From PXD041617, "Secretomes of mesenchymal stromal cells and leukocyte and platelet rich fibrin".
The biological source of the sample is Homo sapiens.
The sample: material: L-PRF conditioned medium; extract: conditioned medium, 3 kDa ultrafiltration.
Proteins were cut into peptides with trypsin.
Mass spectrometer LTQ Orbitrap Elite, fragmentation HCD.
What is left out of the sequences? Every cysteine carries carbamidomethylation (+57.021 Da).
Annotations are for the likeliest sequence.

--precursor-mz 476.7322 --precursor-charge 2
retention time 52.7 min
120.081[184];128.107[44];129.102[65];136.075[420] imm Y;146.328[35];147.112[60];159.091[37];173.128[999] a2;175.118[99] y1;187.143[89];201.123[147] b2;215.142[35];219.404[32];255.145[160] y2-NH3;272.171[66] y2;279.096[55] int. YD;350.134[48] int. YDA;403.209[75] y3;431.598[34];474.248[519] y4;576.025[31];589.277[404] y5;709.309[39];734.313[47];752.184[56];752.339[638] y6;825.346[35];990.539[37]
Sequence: SLYDAMPR - very strong, 99%
Modified residues: none
Molecular formula: C41H65N11O13S
Theoretical neutral mass: 951.4484 Da
Matched intensity: 81%
Cleavages seen: 6 of 7
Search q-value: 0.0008
Stretches of unproven order: S1-L2